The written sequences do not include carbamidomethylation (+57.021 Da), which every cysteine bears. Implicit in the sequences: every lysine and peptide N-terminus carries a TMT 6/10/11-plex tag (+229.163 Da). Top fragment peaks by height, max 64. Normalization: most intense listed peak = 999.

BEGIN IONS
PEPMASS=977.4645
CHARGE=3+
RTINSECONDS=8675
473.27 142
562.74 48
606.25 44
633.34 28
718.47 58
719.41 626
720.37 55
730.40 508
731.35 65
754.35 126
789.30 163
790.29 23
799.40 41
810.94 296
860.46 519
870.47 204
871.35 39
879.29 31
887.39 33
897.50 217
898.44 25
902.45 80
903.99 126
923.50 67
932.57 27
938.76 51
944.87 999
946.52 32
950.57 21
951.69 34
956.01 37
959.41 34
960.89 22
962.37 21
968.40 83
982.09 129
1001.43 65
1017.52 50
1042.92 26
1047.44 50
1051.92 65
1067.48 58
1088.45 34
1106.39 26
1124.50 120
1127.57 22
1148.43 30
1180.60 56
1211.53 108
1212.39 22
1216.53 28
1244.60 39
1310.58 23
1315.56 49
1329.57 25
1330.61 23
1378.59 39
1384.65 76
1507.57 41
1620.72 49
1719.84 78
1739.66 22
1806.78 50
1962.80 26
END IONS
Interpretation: CESIPACTTEELVSGVAS[Phospho]PCPK
Confidence in the match: 99%
Modifications: phosphorylation on S18 | Molecular formula: C114[13C]8H203N28[15N]2O44PS3 | Precursor mass error: +1.3 ppm | Intensity explained: 84% | Cleavages seen: 16 of 21 | Taxon: Homo sapiens | Precursor neutral mass: 2929.372 Da | Order taken from the database: C1-S3, P5-A6, T9-E10, P21-K22
Fragment ions: 473.27 y_2 +PK, 633.34 y_3 +C, 730.40 y_4 +P, 897.50 y_5 +S[Phospho], 968.40 y_6 +A, 1067.48 y_7 +V, 1124.50 y_8 +G, 562.74 y_8^2+, 1211.53 y_9 +S, 1310.58 y_10 +V, 606.25 b_3 +CES, 719.41 b_4 +I, 887.39 b_6 +PA, 1047.44 b_7 +C, 1148.43 b_8 +T, 1378.59 b_10 +TE, 1507.57 b_11 +E, 754.35 b_11^2+, 1620.72 b_12 +L, 810.94 b_12^2+, 1719.84 b_13 +V, 860.46 b_13^2+, 1806.78 b_14 +S, 903.99 b_14^2+, 932.57 b_15^2+ +G, 1962.80 b_16 +V, 982.09 b_16^2+, 1017.52 b_17^2+ +A, 799.40 y_5-H3PO4, 879.29 y_5-H2O, 870.47 y_6-H3PO4, 923.50 b_15-H2O^2+, 1051.92 b_18-H3PO4^2+, 1180.60 b_20-H3PO4^2+, 944.87 prec-H3PO4^3+, 720.37 b_4 M+1, 731.35 y_4 M+1, 871.35 y_6-H3PO4 M+1, 898.44 y_5 M+1, 1212.39 y_9 M+1

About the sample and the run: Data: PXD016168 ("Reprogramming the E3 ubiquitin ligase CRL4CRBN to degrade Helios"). Sampled organism(s): Homo sapiens. Recorded for this sample: run type: fraction series; strain: Jurkat; material: cells; health: T-cell acute lymphoblastic leukemia cell line; time: 4 hours; tmt channels: vehicle (DMSO) x3, ALV1 1 µM, ALV2 1 µM; fraction: 1. The proteins underwent trypsin digestion. The mass spectrometer used was Orbitrap Fusion Lumos, with CID as the fragmentation method. Fragment tolerance: 0.5 m/z.